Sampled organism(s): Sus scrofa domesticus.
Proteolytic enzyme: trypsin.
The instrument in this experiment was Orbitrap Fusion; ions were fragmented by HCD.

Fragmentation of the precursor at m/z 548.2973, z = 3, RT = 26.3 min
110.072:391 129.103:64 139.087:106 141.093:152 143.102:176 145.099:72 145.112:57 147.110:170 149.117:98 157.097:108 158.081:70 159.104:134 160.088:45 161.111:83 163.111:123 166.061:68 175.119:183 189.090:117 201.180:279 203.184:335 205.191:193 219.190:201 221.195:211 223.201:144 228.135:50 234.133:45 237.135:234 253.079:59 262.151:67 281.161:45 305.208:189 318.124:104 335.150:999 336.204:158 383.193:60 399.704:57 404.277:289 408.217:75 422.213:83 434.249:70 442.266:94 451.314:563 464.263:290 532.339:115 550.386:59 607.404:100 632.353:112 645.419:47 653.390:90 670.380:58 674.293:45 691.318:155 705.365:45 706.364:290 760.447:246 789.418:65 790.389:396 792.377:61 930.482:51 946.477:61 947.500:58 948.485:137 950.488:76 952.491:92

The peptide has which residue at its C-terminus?
Lysine (K).

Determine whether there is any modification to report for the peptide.
Yes, the peptide is modified: an iTRAQ 8-plex tag on the N-terminus and an iTRAQ 8-plex tag on K9.

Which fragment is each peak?
imm(H) at 110.07, whole tag at 305.21, b5^2 at 422.21, b1 at 434.25, y1 at 451.31, y3 at 653.39, b4 at 706.36

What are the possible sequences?
1. [iTRAQ8plex]-ETGNHFAMK[iTRAQ8plex] [very high, 98%]

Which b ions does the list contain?
b1, b4 and b5.

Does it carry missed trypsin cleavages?
No.